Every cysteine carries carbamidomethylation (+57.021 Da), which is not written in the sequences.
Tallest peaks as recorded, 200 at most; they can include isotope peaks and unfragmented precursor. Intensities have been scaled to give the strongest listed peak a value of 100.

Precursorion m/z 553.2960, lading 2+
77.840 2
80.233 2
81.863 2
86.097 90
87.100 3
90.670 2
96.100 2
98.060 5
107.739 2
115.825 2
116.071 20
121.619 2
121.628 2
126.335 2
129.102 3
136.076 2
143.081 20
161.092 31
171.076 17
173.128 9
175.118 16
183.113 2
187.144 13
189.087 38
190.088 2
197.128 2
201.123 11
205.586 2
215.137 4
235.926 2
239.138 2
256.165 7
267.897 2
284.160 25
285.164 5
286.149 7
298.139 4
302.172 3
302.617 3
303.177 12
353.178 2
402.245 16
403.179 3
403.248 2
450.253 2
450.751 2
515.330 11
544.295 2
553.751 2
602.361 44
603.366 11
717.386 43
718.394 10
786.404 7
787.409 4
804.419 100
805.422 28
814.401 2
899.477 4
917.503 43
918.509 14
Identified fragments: 175.12 is y1 +R, 303.18 is y2 +Q, 402.25 is y3 +V, 515.33 is y4 +L, 602.36 is y5 +S, 717.39 is y6 +D, 804.42 is y7 +S, 917.50 is y8 +L, 189.09 is b2 +ST, 302.17 is b3 +L, 285.16 is y2-H2O, 286.15 is y2-NH3, 786.40 is y7-H2O, 450.25 is y8-H2O^2, 171.08 is b2-H2O, 284.16 is b3-H2O, 161.09 is a2, 544.30 is parent-H2O^2, 173.13 is int. LS-CO, 183.11 is int. LS-H2O, 187.14 is int. TL-CO, 197.13 is int. TL-H2O, 201.12 is int. LS, 215.14 is int. TL, 403.18 is int. LSDS, 86.10 is imm. L/I, 87.10 is imm. L/I isotope, 190.09 is b2 isotope, 403.25 is y3 isotope, 450.75 is y8-H2O^2 isotope, 603.37 is y5 isotope, 718.39 is y6 isotope, 787.41 is y7-H2O isotope, 805.42 is y7 isotope, 918.51 is y8 isotope
Call: STLSDSLVQR (very strong, 99%)
Modified residues: none
Bonds covered: 8 of 9
Source protein: Elongation factor 2 (ASPBRDRAFT_400991, A0A1L9UWY7)
Measured neutral mass: 1104.577 Da
Order not fixed by the main ion series: S1-T2

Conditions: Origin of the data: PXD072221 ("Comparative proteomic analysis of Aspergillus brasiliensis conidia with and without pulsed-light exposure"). The sample material stems from Aspergillus brasiliensis CBS 101740. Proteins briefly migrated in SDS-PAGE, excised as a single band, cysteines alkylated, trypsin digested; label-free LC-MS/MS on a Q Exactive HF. Experimental condition: strain: CBS 101740; material: conidia; treatment: pulsed light; dose: 1.24 J/cm2. Cleavage enzyme: trypsin. Instrument: Q Exactive HF.